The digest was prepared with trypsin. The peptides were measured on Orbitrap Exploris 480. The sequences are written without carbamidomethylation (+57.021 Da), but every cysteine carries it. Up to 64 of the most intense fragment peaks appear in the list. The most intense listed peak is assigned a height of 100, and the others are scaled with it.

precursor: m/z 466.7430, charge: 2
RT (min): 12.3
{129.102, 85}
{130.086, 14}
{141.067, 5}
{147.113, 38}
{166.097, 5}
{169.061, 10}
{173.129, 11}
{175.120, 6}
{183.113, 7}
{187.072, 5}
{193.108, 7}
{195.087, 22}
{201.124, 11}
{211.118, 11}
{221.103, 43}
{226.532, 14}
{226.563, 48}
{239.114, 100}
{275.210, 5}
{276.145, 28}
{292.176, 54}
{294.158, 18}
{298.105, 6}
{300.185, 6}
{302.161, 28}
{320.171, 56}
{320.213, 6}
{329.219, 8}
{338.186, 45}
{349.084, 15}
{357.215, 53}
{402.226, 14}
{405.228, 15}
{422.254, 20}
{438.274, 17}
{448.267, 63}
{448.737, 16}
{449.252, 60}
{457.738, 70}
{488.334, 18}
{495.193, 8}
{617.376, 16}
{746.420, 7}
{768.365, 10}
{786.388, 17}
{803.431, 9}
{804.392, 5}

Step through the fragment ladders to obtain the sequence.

In neutral form, the 2+ precursor at m/z 466.7430 has a mass of 931.471 Da.

Stepping through the y ions from the C-terminus, beginning from water plus a proton (19.018):
y1 147.113: +128.095 = K
y2 275.210: +128.097 = K
y4 488.334: +213.124 = possibly G + R, or N + V
y5 617.376: +129.042 = E
y6 746.420: +129.044 = E
y7 803.431: +57.011 = G
From the last y ion to the intact peptide (MH+): 129.05 = E

From a start of one proton (1.007), the b ions read from the N-terminal end:
b? 187.072: +186.065 = possibly W, or A + D, or E + G
b? 786.388: +599.316 = residues left unassigned
MH+ less water exceeds the last b ion by 128.08, corresponding to K

The steps fix EGEE[213.124]KK, where a mass stands for residues that they leave open.

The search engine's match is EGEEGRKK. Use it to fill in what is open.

The gap of 213.124 is GR, calculated 213.123.
Its calculated mass is 931.472 Da, and the precursor gives 931.471.

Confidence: very strong
Fragment annotation: y1 = 147.113, y2 = 275.210, y4 = 488.334, y5 = 617.376, y6 = 746.420, y7 = 803.431, y7^2 = 402.226, b2 = 187.072, b7 = 786.388, y1-H2O = 129.102, y1-NH3 = 130.086, y5-H2O^2 = 300.185, b2-H2O = 169.061, b3-H2O = 298.105, b7-H2O = 768.365, precursor-H2O^2 = 457.738